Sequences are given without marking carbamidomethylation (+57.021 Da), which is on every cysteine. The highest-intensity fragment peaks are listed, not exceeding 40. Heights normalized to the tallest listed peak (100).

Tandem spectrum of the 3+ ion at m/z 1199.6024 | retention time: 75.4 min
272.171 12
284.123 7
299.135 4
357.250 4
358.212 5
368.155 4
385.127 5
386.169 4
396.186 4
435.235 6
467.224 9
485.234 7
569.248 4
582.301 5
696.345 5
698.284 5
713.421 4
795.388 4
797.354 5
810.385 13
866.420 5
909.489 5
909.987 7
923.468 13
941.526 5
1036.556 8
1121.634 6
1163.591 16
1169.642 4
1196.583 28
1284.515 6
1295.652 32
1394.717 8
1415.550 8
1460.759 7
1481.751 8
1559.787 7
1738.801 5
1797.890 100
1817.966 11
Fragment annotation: 1121.634 y11
Best match: ILTVEDHYYEGGIGEAVSSAVVGEPGITVTHLAVN (0.40); else SPSLSSKQQHQPSASSILESLFRSFAPGMSTFR via the M+1 peak (0.15); else PGDVAVHGEAVVCVTPRENSKSSM[Oxidation]YYVLQFLK (0.10)
Another sequence also explains some of the peaks.
Neutral mass: 3595.785 Da

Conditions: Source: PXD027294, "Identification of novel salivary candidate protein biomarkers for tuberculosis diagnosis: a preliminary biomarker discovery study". This sample is of Homo sapiens origin. Conditions of this sample: material: saliva. Proteins were digested with trypsin. Mass spectrometer: Q Exactive. Fragmentation method: HCD.